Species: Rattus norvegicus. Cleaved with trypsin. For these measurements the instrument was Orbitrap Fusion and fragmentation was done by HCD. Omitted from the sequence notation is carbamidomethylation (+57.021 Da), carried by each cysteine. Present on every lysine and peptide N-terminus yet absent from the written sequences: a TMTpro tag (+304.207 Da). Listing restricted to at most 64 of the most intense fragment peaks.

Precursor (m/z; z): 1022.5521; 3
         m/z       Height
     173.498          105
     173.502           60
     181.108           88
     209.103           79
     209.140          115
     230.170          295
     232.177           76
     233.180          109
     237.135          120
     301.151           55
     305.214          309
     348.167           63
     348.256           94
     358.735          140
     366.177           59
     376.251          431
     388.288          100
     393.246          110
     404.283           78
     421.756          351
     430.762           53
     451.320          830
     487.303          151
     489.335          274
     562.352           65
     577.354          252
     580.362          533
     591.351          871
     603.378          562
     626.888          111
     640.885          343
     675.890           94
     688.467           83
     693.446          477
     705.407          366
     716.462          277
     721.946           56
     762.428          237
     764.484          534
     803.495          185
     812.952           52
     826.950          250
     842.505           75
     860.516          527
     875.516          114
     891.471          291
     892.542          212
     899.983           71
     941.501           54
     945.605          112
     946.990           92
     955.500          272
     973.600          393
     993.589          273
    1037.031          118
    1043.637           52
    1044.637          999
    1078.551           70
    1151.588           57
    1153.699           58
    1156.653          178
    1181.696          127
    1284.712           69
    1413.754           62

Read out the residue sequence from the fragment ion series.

Neutral precursor mass: 3064.634 Da, from m/z 1022.5521 at charge 3+.

y ladder (C-terminus first), start = water + proton (19.018):
y1 451.320: +432.302 = K(+304.21)
y2 580.362: +129.042 = E
y3 693.446: +113.084 = L/I
y4 764.484: +71.038 = A
y5 892.542: +128.058 = Q
y6 993.589: +101.047 = T
y7 1156.653: +163.064 = Y
y8 1284.712: +128.059 = Q
y9 1413.754: +129.042 = E
MH+ minus the last y ion: 1651.89 = a gap, left open

Reading from the N-terminal end, the b series starts at a proton (1.007):
b1 376.251: +375.244 = A with the terminal +304.21
b2 489.335: +113.084 = L/I
b3 603.378: +114.043 = N
b4 716.462: +113.084 = L/I
b5 803.495: +87.033 = S
b6 860.516: +57.021 = G
b7 973.600: +113.084 = L/I
b8 1044.637: +71.037 = A
b9 1181.696: +137.059 = H

From b 1181.696, y 1413.754 and the neutral mass: 471.20 = a gap, left open

Combined: ALNLSGLAH[471.20 Da]EQYTQALEK. These steps give only the mass of each gap. L = Leu or Ile.

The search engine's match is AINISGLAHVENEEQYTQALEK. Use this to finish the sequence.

- VENE: calculated 471.197, observed 471.20
The whole peptide comes to 3064.633 Da, against 3064.634 measured.

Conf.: 0.99
Identified fragments:
b8: 1044.637
b9(2+): 591.351
y1: 451.320
b3: 603.378
y4: 764.484
y2: 580.362
b6: 860.516
y3: 693.446
b1: 376.251
b7: 973.600
b11(2+): 705.407
b10(2+): 640.885
cleaved tag: 305.214
b14(2+): 891.471
b4: 716.462
b2: 489.335
y6: 993.589
b15(2+): 955.500
b13(2+): 826.950
b12(2+): 762.428
y5: 892.542
b5: 803.495
y7: 1156.653
b9: 1181.696
int. HV: 237.135
b16(2+): 1037.031
int. HV-CO: 209.140
y5-NH3: 875.516
a7: 945.605
a1: 348.256
b15-NH3(2+): 946.990
int. AH-CO: 181.108
a4: 688.467
int. AH: 209.103
b6-H2O: 842.505
b17-H2O(2+): 1078.551
y8: 1284.712
y2-H2O: 562.352
int. HVE-H2O: 348.167
y9: 1413.754
int. HVE: 366.177
a9: 1153.699
b18(2+): 1151.588
int. TQA: 301.151